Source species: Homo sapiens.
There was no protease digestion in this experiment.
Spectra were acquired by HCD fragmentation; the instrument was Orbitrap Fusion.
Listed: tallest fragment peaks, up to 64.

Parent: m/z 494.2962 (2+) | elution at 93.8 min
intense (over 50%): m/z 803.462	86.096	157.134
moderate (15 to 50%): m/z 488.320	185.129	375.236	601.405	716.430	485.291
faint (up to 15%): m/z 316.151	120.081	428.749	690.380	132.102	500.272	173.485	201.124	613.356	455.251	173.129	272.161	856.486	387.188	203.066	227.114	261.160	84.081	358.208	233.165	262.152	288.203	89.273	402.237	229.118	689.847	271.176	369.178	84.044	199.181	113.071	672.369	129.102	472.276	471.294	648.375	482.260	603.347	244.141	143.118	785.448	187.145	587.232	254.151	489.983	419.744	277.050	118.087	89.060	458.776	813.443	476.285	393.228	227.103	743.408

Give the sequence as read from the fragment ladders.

The 2+ precursor ion, m/z 494.2962, has neutral mass 986.578 Da.

Stepping through the y ions from the C-terminus, beginning from water plus a proton (19.018):
y1 132.102: +113.084 = L/I
y2 288.203: +156.101 = R
y3 375.236: +87.033 = S
y4 488.320: +113.084 = L/I
y5 601.405: +113.085 = L/I
y6 716.430: +115.025 = D
y7 803.462: +87.032 = S
Intact peptide (MH+) less the final y ion: 184.12 = tentatively A + L/I, order unknown

Stepping through the b ions from the N-terminus, beginning from a proton (1.007):
b2 185.129: +184.122 = tentatively A + L/I, order unknown
b3 272.161: +87.032 = S
b4 387.188: +115.027 = D
b5 500.272: +113.084 = L/I
b6 613.356: +113.084 = L/I
b8 856.486: +243.130 = tentatively D + K, or R + S, order unknown
How far from the last b ion to MH+ minus water? 113.09 = L/I

These steps get as far as [184.122 Da]SDLLSRL, leaving the gaps open. L = Leu or Ile.

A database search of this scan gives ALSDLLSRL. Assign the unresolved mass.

Gap 184.122 -> AL (184.121)
Total: 986.576 Da calculated, 986.578 Da from the precursor.

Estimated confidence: very high
Fragment matches:
  132.102 y1
  288.203 y2
  375.236 y3
  488.320 y4
  601.405 y5
  716.430 y6
  803.462 y7
  402.237 y7++
  458.776 y8++
  185.129 b2
  272.161 b3
  387.188 b4
  500.272 b5
  613.356 b6
  856.486 b8
  428.749 b8++
  271.176 y2-NH3
  358.208 y3-NH3
  471.294 y4-NH3
  785.448 y7-H2O
  393.228 y7-H2O++
  254.151 b3-H2O
  369.178 b4-H2O
  482.260 b5-H2O
  419.744 b8-H2O++
  157.134 a2
  472.276 a5
  485.291 prec-H2O++
  173.129 internal-LS-CO
  201.124 internal-LS
  203.066 internal-SD
  229.118 internal-DL
  244.141 internal-SR
  316.151 internal-LSD
  86.096 L/I immonium